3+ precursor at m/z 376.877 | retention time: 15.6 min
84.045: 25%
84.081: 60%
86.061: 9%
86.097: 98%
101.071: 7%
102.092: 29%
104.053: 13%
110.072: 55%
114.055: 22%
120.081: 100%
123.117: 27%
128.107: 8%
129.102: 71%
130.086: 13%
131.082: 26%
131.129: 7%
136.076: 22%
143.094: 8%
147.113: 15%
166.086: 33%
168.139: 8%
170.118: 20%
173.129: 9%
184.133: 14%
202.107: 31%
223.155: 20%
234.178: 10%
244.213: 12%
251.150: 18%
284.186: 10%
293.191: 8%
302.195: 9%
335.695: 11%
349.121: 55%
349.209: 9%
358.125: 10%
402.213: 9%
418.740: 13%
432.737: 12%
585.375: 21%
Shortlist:
  HLIERSQVF (prob. 90%)
PTMs: none
Molecular formula: C51H81N15O14
Calculated monoisotopic mass: 1127.6087 Da
Cleavages seen: 3 of 8
Source protein: Adenosine deaminase 2 (ADA2, Q9NZK5)
Residues: 91-99
Measured neutral mass: 1127.609 Da
Order taken from the database: H1-L2, I3-Q7
Labelled peaks:
E-H2O immonium	84.045
L/I immonium	86.097
Q immonium	101.071
H immonium	110.072
F immonium	120.081
y1	166.086
a2	223.155
b2	251.150
b7++	432.737

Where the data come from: The origin of the sample is Homo sapiens. Conditions of this sample: material: kidney tumour tissue; clinical group: renal cell carcinoma; extract: HLA class I immunopeptides (W6/32 immunoprecipitation); fraction: 2. Protease digestion: not performed. Run on Q Exactive HF.